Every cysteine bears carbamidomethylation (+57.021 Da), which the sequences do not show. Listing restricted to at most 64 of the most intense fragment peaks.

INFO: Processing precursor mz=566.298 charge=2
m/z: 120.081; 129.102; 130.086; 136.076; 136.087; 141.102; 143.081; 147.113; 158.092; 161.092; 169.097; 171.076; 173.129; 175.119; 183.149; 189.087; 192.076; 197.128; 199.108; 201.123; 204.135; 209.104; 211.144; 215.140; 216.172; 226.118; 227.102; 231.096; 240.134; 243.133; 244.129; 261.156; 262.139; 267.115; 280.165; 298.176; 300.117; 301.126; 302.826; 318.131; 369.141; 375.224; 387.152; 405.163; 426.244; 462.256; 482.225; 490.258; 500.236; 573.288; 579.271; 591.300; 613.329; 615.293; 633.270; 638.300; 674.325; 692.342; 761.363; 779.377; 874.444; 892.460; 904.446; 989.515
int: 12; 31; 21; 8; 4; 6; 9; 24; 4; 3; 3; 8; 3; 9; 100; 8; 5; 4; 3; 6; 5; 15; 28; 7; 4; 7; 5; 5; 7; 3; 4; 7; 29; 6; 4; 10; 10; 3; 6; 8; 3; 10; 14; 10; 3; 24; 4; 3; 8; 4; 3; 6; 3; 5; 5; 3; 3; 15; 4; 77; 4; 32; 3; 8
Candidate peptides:
- AAPLSTESIDK: 0.99
Formula: C48H82N12O19
Calculated monoisotopic mass: 1130.5819 Da
Share of listed intensity explained: 75%
Bonds covered: 9 of 10
Protein's organism: Proteus mirabilis
Annotated peaks:
| m/z | ion |
|---|---|
| 147.113 | y1 |
| 262.139 | y2 |
| 375.224 | y3 |
| 462.256 | y4 |
| 591.300 | y5 |
| 692.342 | y6 |
| 779.377 | y7 |
| 892.460 | y8 |
| 989.515 | y9 |
| 143.081 | b2 |
| 240.134 | b3 |
| 129.102 | y1-18 |
| 130.086 | y1-17 |
| 244.129 | y2-18 |
| 573.288 | y5-18 |
| 761.363 | y7-18 |
| 874.444 | y8-18 |
| 141.102 | internal AP-28 |
| 161.092 | internal ST-28 |
| 169.097 | internal AP |
| 171.076 | internal ST-18 |
| 173.129 | internal LS-28 |
| 183.149 | internal PL-28 |
| 189.087 | internal ST |
| 201.123 | internal LS |
| 211.144 | internal PL |
| 231.096 | internal TE |
| 280.165 | internal PLS-18 |
| 298.176 | internal PLS |
| 300.117 | internal STE-18 |
| 318.131 | internal STE |
| 405.163 | internal STES |
| 615.293 | internal PLSTES |

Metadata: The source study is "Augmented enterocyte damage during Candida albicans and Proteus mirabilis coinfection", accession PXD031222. Organisms in this study: Candida albicans and Proteus mirabilis HI4320. Cleaved with trypsin. Instrument: Q Exactive HF.